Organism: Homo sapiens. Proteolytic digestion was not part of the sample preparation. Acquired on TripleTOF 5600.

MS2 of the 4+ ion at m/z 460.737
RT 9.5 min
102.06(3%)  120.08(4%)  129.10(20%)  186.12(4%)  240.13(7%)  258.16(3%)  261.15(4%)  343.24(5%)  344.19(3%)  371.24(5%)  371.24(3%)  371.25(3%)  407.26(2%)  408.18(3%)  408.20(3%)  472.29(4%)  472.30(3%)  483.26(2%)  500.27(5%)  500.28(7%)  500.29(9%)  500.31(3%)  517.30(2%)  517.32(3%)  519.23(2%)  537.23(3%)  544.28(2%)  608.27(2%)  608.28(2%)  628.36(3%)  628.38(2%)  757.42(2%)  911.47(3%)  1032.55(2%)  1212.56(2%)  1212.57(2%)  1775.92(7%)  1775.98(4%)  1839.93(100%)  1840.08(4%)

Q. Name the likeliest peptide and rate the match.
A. RTIEKFEKEAAEM[+15.9949]GKG - 99%

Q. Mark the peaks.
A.
261.15  y3
408.18  y4
537.23  y5
608.27  y6
1212.56  y11
258.16  b2
371.24  b3
186.12  b3^2
500.28  b4
628.38  b5
344.19  y4-CH4SO
519.23  y5-H2O
483.26  b4-NH3
757.42  b6-H2O
343.24  a3
472.29  a4
120.08  immonium F

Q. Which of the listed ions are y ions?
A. y3, y4, y5, y6 and y11.

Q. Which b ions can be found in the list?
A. b2, b3, b4 and b5.